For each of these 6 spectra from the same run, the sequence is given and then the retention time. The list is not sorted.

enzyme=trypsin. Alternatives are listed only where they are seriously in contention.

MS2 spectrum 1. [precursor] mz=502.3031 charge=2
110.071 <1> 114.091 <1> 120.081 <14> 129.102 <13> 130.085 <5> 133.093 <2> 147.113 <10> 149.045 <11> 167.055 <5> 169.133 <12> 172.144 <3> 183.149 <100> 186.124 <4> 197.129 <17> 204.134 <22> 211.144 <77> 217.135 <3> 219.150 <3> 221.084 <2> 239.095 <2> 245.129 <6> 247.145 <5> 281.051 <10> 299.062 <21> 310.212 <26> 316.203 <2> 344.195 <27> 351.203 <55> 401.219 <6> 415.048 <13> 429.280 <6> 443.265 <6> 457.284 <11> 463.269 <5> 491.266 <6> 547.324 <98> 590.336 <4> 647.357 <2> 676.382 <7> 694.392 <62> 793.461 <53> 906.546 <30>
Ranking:
1) PLVFPVFGK (99%)
Explained peaks: imm F at 120.081, y1-H2O at 129.102, y1-NH3 at 130.085, y1 at 147.113, internal-PV-CO at 169.133, a2 at 183.149, y2-H2O at 186.124, internal-PV at 197.129, y2 at 204.134, b2 at 211.144, internal-FP-CO at 217.135, internal-VF-CO at 219.150, internal-FP at 245.129, internal-VF at 247.145, b3 at 310.212, internal-VFP at 344.195, y3 at 351.203, internal-PVFG at 401.219, internal-VFPV at 443.265, b4 at 457.284, internal-FPVF at 491.266, y5 at 547.324, y6 at 694.392, y7 at 793.461, y8 at 906.546
tR = 71.7 min

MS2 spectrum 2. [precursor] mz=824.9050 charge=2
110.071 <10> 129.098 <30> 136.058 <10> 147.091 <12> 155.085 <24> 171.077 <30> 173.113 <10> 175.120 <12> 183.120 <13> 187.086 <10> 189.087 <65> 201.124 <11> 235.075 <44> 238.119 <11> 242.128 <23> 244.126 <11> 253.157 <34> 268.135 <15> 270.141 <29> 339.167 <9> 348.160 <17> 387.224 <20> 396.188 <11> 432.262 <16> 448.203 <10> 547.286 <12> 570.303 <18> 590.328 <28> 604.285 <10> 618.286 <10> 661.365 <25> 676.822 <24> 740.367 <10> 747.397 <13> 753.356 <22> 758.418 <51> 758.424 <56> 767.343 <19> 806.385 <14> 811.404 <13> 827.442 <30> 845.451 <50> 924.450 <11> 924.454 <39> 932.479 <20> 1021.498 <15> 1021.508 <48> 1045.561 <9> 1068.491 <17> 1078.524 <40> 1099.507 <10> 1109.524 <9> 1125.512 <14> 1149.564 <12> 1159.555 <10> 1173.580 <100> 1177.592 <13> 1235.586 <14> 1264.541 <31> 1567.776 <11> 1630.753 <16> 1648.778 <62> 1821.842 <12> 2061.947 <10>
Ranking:
1) SM[+15.9949]IQPSQNTVN[+0.9840]GTVR (99%)
Explained peaks: b2-CH4SO at 171.077, y1 at 175.120, b2 at 235.075, b3 at 348.160, y4 at 432.262, y5 at 547.286, y7 at 747.397, y11 at 1173.580
tR = 7.7 min

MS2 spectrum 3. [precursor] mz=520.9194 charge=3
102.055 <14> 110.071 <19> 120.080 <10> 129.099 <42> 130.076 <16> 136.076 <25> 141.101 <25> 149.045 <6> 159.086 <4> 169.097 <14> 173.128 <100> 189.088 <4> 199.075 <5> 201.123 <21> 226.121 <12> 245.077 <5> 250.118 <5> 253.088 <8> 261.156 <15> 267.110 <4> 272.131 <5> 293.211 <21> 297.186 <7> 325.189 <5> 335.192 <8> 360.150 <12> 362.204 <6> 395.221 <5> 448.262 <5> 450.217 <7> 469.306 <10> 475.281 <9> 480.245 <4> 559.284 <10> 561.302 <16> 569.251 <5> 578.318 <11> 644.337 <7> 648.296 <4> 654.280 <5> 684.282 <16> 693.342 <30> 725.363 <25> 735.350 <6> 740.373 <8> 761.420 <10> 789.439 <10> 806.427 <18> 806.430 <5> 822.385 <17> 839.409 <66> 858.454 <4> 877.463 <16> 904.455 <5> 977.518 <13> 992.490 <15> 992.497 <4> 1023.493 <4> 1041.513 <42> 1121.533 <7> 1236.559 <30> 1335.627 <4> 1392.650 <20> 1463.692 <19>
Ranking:
1) PAGVDEDALDKDSTK (90%)
Explained peaks: imm E at 102.055, a2 at 141.101, b2 at 169.097, b3 at 226.121, b4 at 325.189, y3 at 335.192, y4 at 450.217, b6 at 569.251, y5 at 578.318, b13-H2O++ at 648.296, b7 at 684.282, y6 at 693.342, y7 at 806.427, y8 at 877.463, y9 at 992.490, y10 at 1121.533, y11 at 1236.559, y12 at 1335.627, y13 at 1392.650, y14 at 1463.692
tR = 7.2 min

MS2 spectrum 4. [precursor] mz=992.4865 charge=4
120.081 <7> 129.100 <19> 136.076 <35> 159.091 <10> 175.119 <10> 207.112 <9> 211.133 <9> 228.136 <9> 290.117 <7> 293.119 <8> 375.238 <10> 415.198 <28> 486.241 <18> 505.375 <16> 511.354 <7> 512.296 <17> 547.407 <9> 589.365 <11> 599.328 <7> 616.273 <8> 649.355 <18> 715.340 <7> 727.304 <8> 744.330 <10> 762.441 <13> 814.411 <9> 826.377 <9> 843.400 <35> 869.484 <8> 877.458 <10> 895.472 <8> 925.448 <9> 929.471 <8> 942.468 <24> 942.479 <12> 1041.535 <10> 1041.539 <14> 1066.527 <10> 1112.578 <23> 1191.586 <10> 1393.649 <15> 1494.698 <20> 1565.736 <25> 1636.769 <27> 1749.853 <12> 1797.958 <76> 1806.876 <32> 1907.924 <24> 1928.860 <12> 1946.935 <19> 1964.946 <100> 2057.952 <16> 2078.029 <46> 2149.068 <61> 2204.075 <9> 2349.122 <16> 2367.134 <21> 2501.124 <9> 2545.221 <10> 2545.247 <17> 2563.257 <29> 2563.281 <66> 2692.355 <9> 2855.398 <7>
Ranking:
1) VQDWTNVVVAYEPVW[+31.9898]AIGTGLAATSDDAQDIHHSIR (85%)
Explained peaks: imm Y at 136.076, imm W at 159.091, y1 at 175.119, b2 at 228.136, y3 at 375.238, internal-PVW[+31.9898] at 415.198, y4 at 512.296, y5 at 649.355, b6-NH3 at 727.304, b6 at 744.330, y6 at 762.441, b7-NH3 at 826.377, b7 at 843.400, y7 at 877.458, b8-NH3 at 925.448, b8 at 942.468, b9 at 1041.535, y21-NH3++ at 1066.527, b10 at 1112.578, y10 at 1191.586, y12 at 1393.649, y13 at 1494.698, y14 at 1565.736, y15 at 1636.769, y16 at 1749.853, y17 at 1806.876, y18 at 1907.924, y19-H2O at 1946.935, y19 at 1964.946, y20 at 2078.029, y21 at 2149.068, y22-H2O at 2349.122, y22 at 2367.134, y24-H2O at 2545.247, y24 at 2563.257
tR = 68.6 min

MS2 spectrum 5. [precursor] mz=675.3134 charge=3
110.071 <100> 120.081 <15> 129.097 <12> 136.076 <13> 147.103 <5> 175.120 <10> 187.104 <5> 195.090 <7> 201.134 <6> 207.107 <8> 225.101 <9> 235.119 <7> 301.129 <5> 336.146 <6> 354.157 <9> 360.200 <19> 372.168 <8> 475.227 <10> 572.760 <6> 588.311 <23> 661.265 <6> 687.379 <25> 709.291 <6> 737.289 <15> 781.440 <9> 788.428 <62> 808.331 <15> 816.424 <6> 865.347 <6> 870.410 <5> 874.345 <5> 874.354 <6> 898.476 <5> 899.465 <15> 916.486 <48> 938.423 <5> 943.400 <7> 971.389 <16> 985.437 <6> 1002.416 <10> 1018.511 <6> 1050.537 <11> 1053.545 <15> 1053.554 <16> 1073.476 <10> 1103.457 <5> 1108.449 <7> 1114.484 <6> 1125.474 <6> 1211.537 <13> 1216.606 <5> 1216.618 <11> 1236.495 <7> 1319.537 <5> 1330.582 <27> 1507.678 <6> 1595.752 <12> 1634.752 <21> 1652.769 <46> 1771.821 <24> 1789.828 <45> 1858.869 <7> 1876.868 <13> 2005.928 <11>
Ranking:
1) FSHGSYEYHQTVLDNAR (99%)
Explained peaks: imm H at 110.071, imm F at 120.081, imm Y at 136.076, y1 at 175.120, internal-SH at 225.101, internal-YH at 301.129, b3-H2O at 354.157, y3 at 360.200, b3 at 372.168, y4 at 475.227, y5 at 588.311, y6 at 687.379, y7 at 788.428, b7 at 808.331, y8-H2O at 898.476, y8-NH3 at 899.465, y8 at 916.486, a8 at 943.400, b8 at 971.389, y9 at 1053.545, b9 at 1108.449, y10 at 1216.606, b11-H2O at 1319.537, y13 at 1595.752, y14-H2O at 1634.752, y14 at 1652.769, y15-H2O at 1771.821, y15 at 1789.828, y16 at 1876.868
tR = 9.2 min

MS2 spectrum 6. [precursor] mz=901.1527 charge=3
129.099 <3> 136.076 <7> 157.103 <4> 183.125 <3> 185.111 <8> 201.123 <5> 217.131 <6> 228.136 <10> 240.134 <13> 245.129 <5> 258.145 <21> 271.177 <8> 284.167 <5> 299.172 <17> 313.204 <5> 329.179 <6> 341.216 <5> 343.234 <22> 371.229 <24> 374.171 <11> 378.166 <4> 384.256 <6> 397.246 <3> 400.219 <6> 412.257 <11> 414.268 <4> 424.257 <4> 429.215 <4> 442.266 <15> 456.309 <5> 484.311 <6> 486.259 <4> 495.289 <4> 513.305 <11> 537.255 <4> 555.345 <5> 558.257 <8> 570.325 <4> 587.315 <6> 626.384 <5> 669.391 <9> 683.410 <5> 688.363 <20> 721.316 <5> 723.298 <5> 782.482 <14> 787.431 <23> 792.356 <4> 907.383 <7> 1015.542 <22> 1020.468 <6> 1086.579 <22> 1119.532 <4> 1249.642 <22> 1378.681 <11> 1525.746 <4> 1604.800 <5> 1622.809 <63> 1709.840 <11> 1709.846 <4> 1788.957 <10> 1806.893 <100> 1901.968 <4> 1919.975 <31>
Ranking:
1) ISGLIAAGVIPSPFEYADIVTTTTHK (99%)
Explained peaks: imm Y at 136.076, b2 at 201.123, internal-AGV at 228.136, b3-H2O at 240.134, internal-PF at 245.129, b3 at 258.145, internal-AAGV at 299.172, internal-AGVI at 341.216, a4 at 343.234, b4 at 371.229, internal-PFE at 374.171, internal-VIPS at 397.246, internal-PSPF at 429.215, b5 at 484.311, b6 at 555.345, internal-PSPFE at 558.257, y5 at 587.315, b7 at 626.384, b8 at 683.410, y6 at 688.363, internal-PSPFEY at 721.316, internal-PFEYAD at 723.298, b9 at 782.482, y7 at 787.431, y9 at 1015.542, y10 at 1086.579, y11 at 1249.642, y12 at 1378.681, y13 at 1525.746, y14-H2O at 1604.800, y14 at 1622.809, y15 at 1709.840, y16 at 1806.893, y17-H2O at 1901.968, y17 at 1919.975
tR = 74.6 min